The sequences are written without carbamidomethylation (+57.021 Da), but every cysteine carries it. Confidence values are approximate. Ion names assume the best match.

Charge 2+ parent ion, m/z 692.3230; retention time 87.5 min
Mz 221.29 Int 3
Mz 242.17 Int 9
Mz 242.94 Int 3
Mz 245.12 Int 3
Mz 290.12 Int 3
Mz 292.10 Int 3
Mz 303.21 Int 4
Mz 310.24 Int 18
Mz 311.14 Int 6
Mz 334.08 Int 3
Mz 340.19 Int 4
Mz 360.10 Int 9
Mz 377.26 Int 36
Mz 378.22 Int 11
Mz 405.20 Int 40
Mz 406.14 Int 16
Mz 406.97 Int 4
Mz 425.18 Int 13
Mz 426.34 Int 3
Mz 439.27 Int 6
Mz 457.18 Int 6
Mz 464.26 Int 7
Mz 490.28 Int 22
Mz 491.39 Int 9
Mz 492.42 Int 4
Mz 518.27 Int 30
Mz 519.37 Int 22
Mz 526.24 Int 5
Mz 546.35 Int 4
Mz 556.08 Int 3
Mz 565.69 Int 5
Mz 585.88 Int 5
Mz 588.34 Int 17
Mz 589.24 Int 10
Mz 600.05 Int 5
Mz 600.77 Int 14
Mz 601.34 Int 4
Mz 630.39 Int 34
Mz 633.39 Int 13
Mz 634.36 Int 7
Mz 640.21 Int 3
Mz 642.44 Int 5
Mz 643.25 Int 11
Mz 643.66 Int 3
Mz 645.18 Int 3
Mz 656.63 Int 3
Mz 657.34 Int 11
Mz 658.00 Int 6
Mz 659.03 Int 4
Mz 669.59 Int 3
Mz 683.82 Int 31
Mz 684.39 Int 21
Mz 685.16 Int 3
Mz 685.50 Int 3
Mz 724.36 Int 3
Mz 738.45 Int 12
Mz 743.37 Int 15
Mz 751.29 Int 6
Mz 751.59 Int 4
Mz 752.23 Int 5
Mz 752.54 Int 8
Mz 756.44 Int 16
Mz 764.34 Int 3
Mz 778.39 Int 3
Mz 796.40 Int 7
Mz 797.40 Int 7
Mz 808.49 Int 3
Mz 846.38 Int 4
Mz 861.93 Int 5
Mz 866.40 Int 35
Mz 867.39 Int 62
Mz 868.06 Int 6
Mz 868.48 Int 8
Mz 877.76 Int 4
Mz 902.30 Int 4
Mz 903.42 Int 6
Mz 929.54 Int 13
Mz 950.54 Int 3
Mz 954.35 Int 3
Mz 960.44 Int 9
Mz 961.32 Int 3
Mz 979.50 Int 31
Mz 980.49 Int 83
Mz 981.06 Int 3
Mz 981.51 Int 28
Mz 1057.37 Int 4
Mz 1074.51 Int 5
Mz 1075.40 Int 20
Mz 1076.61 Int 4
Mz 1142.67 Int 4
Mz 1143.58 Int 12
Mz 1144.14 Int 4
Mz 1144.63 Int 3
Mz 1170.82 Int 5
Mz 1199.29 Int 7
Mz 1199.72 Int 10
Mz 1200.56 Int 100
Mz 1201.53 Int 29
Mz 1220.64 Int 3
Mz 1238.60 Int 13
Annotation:
mz,ion
310.24,y2 +YK
425.18,y3 +D
588.34,y4 +Y
751.29,y5 +Y
866.40,y6 +D
979.50,y7 +I
1199.72,y9 +GY
242.17,b3 +ALG
405.20,b4 +Y
518.27,b5 +I
633.39,b6 +D
796.40,b7 +Y
1074.51,b9 +YD
778.39,b7-H2O
377.26,a4
426.34,y3 isotope
634.36,b6 isotope
Peptide matches:
- ALGYIDYYDYK (confidence 0.99)
Mods: none
Chemical formula: C67H90N12O20
Calculated monoisotopic mass: 1382.6394 Da
Mass error: -5.8 ppm
From protein: Peptidase M3A/M3B catalytic domain-containing protein (AB1Y20_004983, A0AB34J586)
Position in protein: 233-243

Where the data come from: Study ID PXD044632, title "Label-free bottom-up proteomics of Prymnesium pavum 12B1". Sample: Prymnesium parvum. Experimental condition: strain: 12B1; material: lyophilized cell pellet; extract: tryptic peptides (urea/SDS lysate). Peptides were generated by digestion with trypsin. The mass spectrometer used was Orbitrap Fusion, with CID as the fragmentation method. Low-resolution MS/MS; allow 0.5 m/z on fragment masses.